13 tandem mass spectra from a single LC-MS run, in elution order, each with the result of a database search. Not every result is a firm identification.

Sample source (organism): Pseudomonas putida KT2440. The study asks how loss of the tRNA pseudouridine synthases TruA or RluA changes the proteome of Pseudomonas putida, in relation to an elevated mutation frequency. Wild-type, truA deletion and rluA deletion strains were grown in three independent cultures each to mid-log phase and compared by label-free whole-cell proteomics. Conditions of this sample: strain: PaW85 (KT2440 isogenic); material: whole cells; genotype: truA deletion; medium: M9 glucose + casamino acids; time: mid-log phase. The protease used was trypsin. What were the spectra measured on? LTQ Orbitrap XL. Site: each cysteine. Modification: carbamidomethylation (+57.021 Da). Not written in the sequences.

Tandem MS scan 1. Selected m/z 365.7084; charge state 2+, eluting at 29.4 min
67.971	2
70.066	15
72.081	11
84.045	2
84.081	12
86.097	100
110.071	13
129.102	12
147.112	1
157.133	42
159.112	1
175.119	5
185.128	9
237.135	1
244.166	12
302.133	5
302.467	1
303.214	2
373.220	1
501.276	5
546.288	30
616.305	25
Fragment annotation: y1 (147.112) | y2 (244.166) | y5 (546.288) | b2 (185.128) | y1-H2O (129.102) | a2 (157.133) | Imm-P (70.066) | Imm-K-NH3 (84.081) | Imm-L/I (86.097)
Match: ALSTNPK [more likely than not]

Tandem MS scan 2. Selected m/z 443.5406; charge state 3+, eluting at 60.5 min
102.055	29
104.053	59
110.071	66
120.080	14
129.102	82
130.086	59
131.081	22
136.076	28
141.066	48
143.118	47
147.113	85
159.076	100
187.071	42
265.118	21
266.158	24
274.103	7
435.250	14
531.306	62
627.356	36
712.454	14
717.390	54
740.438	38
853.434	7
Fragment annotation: y1 (147.113) | y7 (853.434) | b2 (159.076) | b3 (274.103) | y1-H2O (129.102) | y1-NH3 (130.086) | b2-H2O (141.066) | a2 (131.081) | int(DA) (187.071) | Imm-M (104.053) | Imm-H (110.071) | Imm-F (120.080)
Match: TGDMAFDAHVHK [highly likely]

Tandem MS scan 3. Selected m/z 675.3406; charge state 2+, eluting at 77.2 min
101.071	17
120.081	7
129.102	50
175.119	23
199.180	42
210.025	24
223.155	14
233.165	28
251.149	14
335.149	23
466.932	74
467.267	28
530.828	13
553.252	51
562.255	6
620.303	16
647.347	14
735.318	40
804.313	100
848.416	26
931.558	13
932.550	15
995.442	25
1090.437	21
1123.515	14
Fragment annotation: y1 (175.119) | y5 (620.303) | y6 (735.318) | y7 (848.416) | y8 (995.442) | y9 (1123.515) | y9^2 (562.255) | y9-H2O^2 (553.252) | a2 (199.180) | Imm-Q (101.071)
Match: ILQM[Oxidation]LDSTEQR [almost certain]

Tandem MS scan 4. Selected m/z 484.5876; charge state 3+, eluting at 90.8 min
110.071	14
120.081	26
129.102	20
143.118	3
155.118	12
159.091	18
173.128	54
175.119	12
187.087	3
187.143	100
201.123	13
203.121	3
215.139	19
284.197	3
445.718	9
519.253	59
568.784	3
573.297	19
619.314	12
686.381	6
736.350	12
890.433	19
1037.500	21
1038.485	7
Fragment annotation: y1 (175.119) | y8 (890.433) | y8^2 (445.718) | y9 (1037.500) | y9^2 (519.253) | y10^2 (568.784) | y11^2 (619.314) | b2 (215.139) | y5-NH3 (573.297) | a2 (187.143) | int(TV-CO) (173.128) | int(TV) (201.123) | Imm-F (120.081)
Match: TLTVFGENTEKGR [highly likely]

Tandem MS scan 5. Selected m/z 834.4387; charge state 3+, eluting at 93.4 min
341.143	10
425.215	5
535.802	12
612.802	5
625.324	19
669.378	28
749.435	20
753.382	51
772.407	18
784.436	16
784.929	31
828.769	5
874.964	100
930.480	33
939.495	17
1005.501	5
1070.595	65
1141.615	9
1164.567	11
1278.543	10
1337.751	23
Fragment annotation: y10 (1070.595) | y10^2 (535.802) | y11 (1141.615) | y13 (1337.751) | y13^2 (669.378) | y18^2 (874.964) | y23^3 (772.407) | b4 (425.215) | b6 (625.324) | b7 (753.382) | b12 (1164.567) | y19-NH3^2 (930.480) | parent-NH3^3 (828.769) | int(PGGE) (341.143)
Match: VSHTSLQPGGEAPVAPSAIRADNVK [highly likely]

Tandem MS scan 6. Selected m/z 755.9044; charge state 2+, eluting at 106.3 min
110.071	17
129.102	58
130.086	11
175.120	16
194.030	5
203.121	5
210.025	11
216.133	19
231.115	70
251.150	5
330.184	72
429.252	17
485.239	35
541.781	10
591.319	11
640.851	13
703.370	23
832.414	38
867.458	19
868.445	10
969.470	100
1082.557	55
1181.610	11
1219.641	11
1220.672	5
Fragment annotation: y1 (175.120) | y6 (703.370) | y7 (832.414) | y8 (969.470) | y8^2 (485.239) | y9 (1082.557) | y9^2 (541.781) | y10^2 (591.319) | y11^2 (640.851) | b2 (231.115) | b3 (330.184) | b4 (429.252) | a2 (203.121) | int(LH) (251.150) | Imm-H (110.071)
Match: VMVVLHETGQLER [almost certain]

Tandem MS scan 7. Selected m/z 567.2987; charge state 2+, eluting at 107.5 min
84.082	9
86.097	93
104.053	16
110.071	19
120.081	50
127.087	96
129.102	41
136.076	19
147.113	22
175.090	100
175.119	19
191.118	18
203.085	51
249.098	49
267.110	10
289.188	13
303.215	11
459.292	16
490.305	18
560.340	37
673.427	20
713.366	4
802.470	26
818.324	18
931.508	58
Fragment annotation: y1 (147.113) | y3 (289.188) | y5 (459.292) | y6 (560.340) | y7 (673.427) | y8 (802.470) | y9 (931.508) | b2 (203.085) | y1-H2O (129.102) | a2 (175.090) | Imm-K-NH3 (84.082) | Imm-L/I (86.097) | Imm-M (104.053)
Match: AMEELTGIAAK [almost certain]

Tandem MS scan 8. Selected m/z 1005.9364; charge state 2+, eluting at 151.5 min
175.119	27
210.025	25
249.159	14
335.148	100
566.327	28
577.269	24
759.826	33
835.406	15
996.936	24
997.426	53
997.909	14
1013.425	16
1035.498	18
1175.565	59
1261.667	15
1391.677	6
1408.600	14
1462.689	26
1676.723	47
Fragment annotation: y1 (175.119) | y2 (335.148) | y4 (577.269) | y7 (1013.425) | y11^2 (759.826) | b13 (1676.723) | a2 (249.159) | parent-H2O^2 (996.936) | parent-NH3^2 (997.426)
Match: YISESFRDCFELECR [highly likely]

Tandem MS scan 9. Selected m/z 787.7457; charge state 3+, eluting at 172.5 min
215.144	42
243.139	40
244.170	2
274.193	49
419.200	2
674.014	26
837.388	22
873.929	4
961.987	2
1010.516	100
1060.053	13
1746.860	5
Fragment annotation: y7 (837.388) | y7^2 (419.200) | y16^2 (961.987) | y17^2 (1010.516) | y17^3 (674.014) | y18^2 (1060.053)
Match: EIVPFIIRPDESKPYGMDVR [about even]

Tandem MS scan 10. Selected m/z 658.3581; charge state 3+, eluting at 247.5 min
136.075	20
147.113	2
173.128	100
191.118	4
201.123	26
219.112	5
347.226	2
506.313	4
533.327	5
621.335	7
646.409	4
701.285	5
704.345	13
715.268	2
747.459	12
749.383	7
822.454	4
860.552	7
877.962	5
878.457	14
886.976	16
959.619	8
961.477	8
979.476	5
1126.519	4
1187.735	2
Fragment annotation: y1 (147.113) | y3 (347.226) | y5 (533.327) | y6 (646.409) | y7 (747.459) | y8 (860.552) | y9 (959.619) | y11 (1187.735) | y15^2 (822.454) | y16^2 (886.976) | b2 (201.123) | y16-H2O^2 (877.962) | y16-NH3^2 (878.457) | a2 (173.128)
Match: SLEGDFHEVVLTLSVTVK [almost certain]

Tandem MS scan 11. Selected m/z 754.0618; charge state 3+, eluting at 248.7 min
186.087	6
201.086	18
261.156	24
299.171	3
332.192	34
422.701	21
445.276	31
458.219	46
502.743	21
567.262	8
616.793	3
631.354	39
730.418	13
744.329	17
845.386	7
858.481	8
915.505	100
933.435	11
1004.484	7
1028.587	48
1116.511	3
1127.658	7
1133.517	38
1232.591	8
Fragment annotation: y2 (261.156) | y3 (332.192) | y4 (445.276) | y5 (631.354) | y6 (730.418) | y7 (858.481) | y8 (915.505) | y9 (1028.587) | y10 (1127.658) | b2 (186.087) | b9 (933.435) | b10 (1004.484) | b11 (1133.517) | b12 (1232.591) | b7-NH3 (744.329) | b8-NH3 (845.386) | int(AE) (201.086) | int(IGQ) (299.171)
Match: QGFNSNLTAAEVIGQVWLANK [highly likely] / QGFNSNLTAAEVIGQVWIANK [less likely]
Leucine and isoleucine cannot be told apart here.

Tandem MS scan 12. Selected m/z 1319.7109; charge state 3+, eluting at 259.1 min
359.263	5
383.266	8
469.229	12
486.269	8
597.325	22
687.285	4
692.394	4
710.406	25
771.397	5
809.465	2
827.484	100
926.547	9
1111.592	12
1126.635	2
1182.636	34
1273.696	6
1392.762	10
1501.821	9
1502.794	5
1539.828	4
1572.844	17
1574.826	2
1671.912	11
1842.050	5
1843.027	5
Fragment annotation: y3 (359.263) | y7 (827.484) | y8 (926.547) | y10 (1126.635) | y11 (1273.696) | y13 (1501.821) | y14 (1572.844) | y15 (1671.912) | y17 (1842.050) | b4 (383.266) | b10 (1111.592) | b11 (1182.636) | b13 (1392.762) | b14 (1539.828) | y7-H2O (809.465) | int(PELE) (469.229) | int(PIFQ) (486.269) | int(PELEK) (597.325) | int(PELEKL) (710.406)
Match: VIVAINKDEEAPIFQVADYGLVADLFEAVPELEKLV [highly likely]

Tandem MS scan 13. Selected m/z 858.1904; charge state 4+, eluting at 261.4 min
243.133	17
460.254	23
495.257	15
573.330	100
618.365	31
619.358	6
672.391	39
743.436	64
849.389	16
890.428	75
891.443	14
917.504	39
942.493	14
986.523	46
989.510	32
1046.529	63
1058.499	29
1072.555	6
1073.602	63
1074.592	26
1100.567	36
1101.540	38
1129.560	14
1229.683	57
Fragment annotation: y6 (618.365) | y9 (917.504) | y11 (1073.602) | y13 (1229.683) | b8 (890.428) | b9 (989.510) | b9^2 (495.257) | b10 (1046.529) | b22^2 (1129.560) | b16-NH3^2 (849.389)
Match: REETGLGFVGTFESGFTQGTVGVGVDAIGMLGLK [about even]